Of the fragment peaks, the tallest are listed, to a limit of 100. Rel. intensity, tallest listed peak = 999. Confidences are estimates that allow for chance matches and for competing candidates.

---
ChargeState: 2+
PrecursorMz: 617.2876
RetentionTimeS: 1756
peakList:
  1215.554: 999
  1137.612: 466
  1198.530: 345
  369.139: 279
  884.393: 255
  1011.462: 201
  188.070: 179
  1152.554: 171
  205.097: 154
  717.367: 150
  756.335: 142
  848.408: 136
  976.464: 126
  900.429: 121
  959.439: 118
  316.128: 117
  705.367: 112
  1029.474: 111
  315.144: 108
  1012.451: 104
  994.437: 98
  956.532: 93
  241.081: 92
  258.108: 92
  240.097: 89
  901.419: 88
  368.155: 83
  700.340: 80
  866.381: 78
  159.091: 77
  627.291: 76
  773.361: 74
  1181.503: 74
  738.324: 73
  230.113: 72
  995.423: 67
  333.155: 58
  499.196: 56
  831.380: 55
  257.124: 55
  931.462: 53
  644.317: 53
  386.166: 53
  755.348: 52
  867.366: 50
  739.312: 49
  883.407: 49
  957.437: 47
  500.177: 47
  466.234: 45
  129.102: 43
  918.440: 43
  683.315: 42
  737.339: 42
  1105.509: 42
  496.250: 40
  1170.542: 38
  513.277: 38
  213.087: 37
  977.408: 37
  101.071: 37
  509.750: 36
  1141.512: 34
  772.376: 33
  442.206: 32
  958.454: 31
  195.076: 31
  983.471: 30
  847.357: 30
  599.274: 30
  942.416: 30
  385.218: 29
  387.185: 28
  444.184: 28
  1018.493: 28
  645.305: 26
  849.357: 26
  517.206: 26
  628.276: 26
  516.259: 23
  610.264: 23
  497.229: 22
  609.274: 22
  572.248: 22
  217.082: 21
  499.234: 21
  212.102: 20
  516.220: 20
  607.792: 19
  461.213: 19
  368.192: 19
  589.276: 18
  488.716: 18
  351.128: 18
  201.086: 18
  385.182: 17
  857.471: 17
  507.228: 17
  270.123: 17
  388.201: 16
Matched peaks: y1 +W at 205.097 | y2 +Q at 333.155 | y3 +Q at 461.213 | y4 +Q at 589.276 | y5 +K at 717.367 | y6 +M at 848.408 | y7 +Q at 976.464 | y8 +E at 1105.509 | b2 +QE at 258.108 | b3 +Q at 386.166 | b4 +M at 517.206 | b5 +K at 645.305 | b6 +Q at 773.361 | b6++ at 387.185 | b7 +Q at 901.419 | b8 +Q at 1029.474 | y2-H2O at 315.144 | y2-NH3 at 316.128 | y3-NH3 at 444.184 | y4-NH3 at 572.248 | y5-NH3 at 700.340 | y6-NH3 at 831.380 | y7-NH3 at 959.439 | b2-H2O at 240.097 | b2-NH3 at 241.081 | b3-H2O at 368.155 | b3-NH3 at 369.139 | b4-H2O at 499.196 | b4-NH3 at 500.177 | b5-H2O at 627.291 | b5-NH3 at 628.276 | b6-H2O at 755.348 | b6-NH3 at 756.335 | b7-H2O at 883.407 | b7-NH3 at 884.393 | b7-H2O++ at 442.206 | b8-H2O at 1011.462 | b8-NH3 at 1012.451 | a1 at 101.071 | a2 at 230.113 | int(QQ) at 257.124 | int(QQQ) at 385.182 | int(KQQ) at 385.218 | int(QMK) at 388.201 | int(KQQQ) at 513.277 | int(QMKQ) at 516.259 | W immonium at 159.091
Proposed sequence: QEQMKQQQW
Posterior probability: 99%
Next best: none in contention
Modifications: none | Chemical formula: C52H80N16O17S | Mass error: -0.1 ppm | Matched intensity: 47% | From protein: Protein PRRC2C (PRRC2C, Q9Y520) | Organism: Homo sapiens | Measured neutral mass: 1232.561 Da | Order taken from the database: none

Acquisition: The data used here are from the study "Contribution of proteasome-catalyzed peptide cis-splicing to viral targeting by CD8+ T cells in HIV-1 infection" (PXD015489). The sample was obtained from Homo sapiens. Sample conditions: strain: C8166; material: T cell line cells; treatment: HIV-1 IIIB infection; extract: HLA class I-bound peptides (W6/32 immunoprecipitation). Protease: none. Note that the instrument was Orbitrap Fusion Lumos.